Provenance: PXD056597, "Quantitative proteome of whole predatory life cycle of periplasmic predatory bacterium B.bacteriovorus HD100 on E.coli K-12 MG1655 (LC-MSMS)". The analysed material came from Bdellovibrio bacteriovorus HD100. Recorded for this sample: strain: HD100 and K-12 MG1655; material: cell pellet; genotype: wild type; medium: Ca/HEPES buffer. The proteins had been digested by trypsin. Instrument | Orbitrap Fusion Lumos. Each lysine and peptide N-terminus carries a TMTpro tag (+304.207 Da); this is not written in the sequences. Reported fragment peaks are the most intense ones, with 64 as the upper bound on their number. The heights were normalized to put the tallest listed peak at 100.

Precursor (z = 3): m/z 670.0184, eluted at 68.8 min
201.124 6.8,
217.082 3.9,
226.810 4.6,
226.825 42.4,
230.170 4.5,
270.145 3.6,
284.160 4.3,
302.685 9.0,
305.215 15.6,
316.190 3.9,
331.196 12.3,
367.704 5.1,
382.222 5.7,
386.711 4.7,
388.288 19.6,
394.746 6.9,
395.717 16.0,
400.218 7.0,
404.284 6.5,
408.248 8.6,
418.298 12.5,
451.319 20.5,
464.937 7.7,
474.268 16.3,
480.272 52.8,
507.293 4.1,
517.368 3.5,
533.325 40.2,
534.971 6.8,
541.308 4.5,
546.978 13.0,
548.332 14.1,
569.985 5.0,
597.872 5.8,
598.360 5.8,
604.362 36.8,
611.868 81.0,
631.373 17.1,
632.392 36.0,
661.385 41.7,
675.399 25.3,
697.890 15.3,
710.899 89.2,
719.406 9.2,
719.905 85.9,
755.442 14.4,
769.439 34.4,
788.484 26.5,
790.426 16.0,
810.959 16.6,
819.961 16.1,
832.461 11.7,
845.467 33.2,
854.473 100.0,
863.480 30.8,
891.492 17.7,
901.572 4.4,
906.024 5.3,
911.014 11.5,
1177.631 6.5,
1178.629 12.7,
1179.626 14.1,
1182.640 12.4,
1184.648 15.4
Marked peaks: y1+ +K 451.319 | y2+ +M(+15.99) 598.360 | b1+ +V 404.284 | b2+ +L 517.368 | b3+ +D 632.392 | b5+ +MQ 891.492 | cleaved tag 305.215
Matches:
1. VLDMQMASTEM(+15.99)K 75%
2. VLDMQM(+15.99)ASTEMK 10%
The peaks do not settle the modification site.
Protein's organism: Bdellovibrio bacteriovorus